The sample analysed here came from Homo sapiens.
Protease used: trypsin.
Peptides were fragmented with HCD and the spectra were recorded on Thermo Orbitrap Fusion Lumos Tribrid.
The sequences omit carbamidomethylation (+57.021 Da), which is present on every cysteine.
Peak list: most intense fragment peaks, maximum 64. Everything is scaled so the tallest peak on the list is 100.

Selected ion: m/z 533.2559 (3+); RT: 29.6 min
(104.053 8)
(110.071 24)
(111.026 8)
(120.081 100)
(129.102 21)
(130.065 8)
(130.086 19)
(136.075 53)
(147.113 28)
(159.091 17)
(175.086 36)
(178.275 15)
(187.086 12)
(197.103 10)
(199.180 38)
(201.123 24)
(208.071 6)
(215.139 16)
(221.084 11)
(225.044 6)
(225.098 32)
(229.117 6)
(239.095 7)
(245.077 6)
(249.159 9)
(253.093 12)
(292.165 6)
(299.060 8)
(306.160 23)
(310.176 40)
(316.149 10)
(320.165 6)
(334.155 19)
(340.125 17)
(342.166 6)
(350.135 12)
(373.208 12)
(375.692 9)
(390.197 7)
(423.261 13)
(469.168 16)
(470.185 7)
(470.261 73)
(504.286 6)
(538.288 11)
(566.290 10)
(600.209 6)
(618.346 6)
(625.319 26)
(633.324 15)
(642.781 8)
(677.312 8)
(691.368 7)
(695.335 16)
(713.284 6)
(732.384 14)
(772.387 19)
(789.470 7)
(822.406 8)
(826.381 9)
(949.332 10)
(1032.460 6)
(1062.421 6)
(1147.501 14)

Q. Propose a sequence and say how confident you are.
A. LISHDEMFSDIYK [99%]

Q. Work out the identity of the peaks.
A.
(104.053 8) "immonium M"
(110.071 24) "immonium H"
(111.026 8) "?"
(120.081 100) "immonium F"
(129.102 21) "y1-H2O"
(130.065 8) "?"
(130.086 19) "y1-NH3"
(136.075 53) "immonium Y"
(147.113 28) "y1"
(159.091 17) "?"
(175.086 36) "?"
(178.275 15) "?"
(187.086 12) "?"
(197.103 10) "int. SH-CO"
(199.180 38) "a2"
(201.123 24) "int. IS"
(208.071 6) "?"
(215.139 16) "?"
(221.084 11) "?"
(225.044 6) "?"
(225.098 32) "int. SH"
(229.117 6) "int. DI"
(239.095 7) "?"
(245.077 6) "int. DE"
(249.159 9) "?"
(253.093 12) "int. HD"
(292.165 6) "y2-H2O"
(299.060 8) "?"
(306.160 23) "?"
(310.176 40) "y2"
(316.149 10) "int. SDI"
(320.165 6) "?"
(334.155 19) "?"
(340.125 17) "int. SHD"
(342.166 6) "?"
(350.135 12) "int. FSD"
(373.208 12) "?"
(375.692 9) "?"
(390.197 7) "?"
(423.261 13) "y3"
(469.168 16) "int. SHDE"
(470.185 7) "?"
(470.261 73) "?"
(504.286 6) "?"
(538.288 11) "y4"
(566.290 10) "b5"
(600.209 6) "?"
(618.346 6) "?"
(625.319 26) "y5"
(633.324 15) "?"
(642.781 8) "y10^2+"
(677.312 8) "?"
(691.368 7) "?"
(695.335 16) "b6"
(713.284 6) "?"
(732.384 14) "?"
(772.387 19) "y6"
(789.470 7) "?"
(822.406 8) "?"
(826.381 9) "b7"
(949.332 10) "?"
(1032.460 6) "y8"
(1062.421 6) "?"
(1147.501 14) "y9"